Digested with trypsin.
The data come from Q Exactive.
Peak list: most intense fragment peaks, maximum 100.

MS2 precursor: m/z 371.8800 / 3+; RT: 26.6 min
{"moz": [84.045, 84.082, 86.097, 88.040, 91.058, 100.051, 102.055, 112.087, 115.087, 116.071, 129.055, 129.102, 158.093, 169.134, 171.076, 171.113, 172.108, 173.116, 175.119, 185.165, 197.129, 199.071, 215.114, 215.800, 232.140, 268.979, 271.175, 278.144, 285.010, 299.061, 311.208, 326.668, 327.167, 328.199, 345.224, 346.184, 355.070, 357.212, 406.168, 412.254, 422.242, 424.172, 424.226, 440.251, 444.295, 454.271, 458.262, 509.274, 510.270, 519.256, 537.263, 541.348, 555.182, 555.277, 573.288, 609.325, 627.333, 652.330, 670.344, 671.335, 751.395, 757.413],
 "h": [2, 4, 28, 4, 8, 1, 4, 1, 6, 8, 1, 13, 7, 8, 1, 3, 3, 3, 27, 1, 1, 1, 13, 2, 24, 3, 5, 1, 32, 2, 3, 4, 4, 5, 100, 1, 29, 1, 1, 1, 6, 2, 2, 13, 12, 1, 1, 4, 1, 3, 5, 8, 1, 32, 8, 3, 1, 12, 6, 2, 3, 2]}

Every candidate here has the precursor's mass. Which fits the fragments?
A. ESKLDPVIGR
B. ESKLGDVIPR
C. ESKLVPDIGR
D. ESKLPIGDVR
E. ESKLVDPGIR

A, ESKLDPVIGR. Matched b and y fragment ions: 10 for A, 2 for B, 5 for C, 2 for D and 4 for E.

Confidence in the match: high
Assignments:
y_3 345.224
b_5-H2O 555.277
imm. L/I 86.097
y_1 175.119
y_2 232.140
y_2-NH3 215.114
b_4-H2O 440.251
y_4 444.295
b_6-H2O 652.330
internal PV-CO 169.134
y_5 541.348
b_5 573.288
y_1-NH3 158.093
b_6 670.344
y_5++ 271.175
y_3-NH3 328.199
imm. D 88.040
imm. K-NH3 84.082
a_1 102.055
b_3-H2O 327.167
b_6-H2O++ 326.668
y_3++ 173.116
b_7-H2O 751.395
internal IG 171.113
imm. E-H2O 84.045
internal KLD 357.212
internal PV 197.129
b_5-H2O++ 278.144
imm. R-NH3 112.087
b_2-H2O 199.071
b_4 458.262